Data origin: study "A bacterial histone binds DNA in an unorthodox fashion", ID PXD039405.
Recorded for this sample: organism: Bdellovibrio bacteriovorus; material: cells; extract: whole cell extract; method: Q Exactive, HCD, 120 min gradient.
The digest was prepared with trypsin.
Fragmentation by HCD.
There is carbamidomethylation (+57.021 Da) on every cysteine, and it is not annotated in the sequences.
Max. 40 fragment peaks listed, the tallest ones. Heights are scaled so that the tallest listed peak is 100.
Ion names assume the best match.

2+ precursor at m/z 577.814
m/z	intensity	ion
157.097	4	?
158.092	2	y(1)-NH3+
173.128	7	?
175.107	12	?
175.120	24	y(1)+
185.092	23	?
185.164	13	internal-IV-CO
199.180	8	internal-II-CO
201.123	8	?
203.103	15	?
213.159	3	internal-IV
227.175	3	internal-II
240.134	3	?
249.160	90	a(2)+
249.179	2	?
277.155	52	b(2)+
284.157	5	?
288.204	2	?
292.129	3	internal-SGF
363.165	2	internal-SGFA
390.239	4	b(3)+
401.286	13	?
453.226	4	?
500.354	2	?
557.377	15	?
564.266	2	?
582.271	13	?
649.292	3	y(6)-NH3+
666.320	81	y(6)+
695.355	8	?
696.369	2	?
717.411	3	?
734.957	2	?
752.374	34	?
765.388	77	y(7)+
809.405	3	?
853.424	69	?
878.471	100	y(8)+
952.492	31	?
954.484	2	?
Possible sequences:
* YIIVSGFAER, probability 90%
Mods: none | Calculated mass: 1153.6132 Da | Bonds covered: 4 of 9 | From protein: Outer membrane protein (B9G79_05480, A0A1Z3ND74) | Organism: Bdellovibrio bacteriovorus | Measured neutral mass: 1153.613 Da | Residues the ladder does not order: Y1-I2, S5-E9